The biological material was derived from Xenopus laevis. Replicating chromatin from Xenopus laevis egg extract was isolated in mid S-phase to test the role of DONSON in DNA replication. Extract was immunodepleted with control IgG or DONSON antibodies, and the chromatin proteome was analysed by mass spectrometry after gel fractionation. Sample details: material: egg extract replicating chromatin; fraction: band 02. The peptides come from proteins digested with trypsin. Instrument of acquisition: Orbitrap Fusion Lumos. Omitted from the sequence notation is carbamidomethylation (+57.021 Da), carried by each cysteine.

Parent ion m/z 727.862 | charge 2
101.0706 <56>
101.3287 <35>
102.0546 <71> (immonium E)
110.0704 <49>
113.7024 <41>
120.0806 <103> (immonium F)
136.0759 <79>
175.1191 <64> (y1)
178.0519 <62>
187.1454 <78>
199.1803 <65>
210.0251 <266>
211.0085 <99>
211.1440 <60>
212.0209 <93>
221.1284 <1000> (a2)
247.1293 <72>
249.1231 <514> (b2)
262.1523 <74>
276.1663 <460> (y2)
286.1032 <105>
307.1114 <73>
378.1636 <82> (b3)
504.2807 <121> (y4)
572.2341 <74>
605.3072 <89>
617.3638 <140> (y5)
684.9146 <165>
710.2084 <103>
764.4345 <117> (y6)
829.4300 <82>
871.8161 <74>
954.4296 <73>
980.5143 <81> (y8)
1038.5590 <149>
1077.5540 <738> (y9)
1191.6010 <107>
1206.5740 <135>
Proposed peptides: {"TFEPSEFIIDTR": "99%"}
Mods: none | Chemical formula: C66H99N15O22 | Calculated monoisotopic mass: 1453.7089 Da | Bonds covered: 8 of 11 | Order not shown by the fragments: T1-F2, S5-E6, I9-D10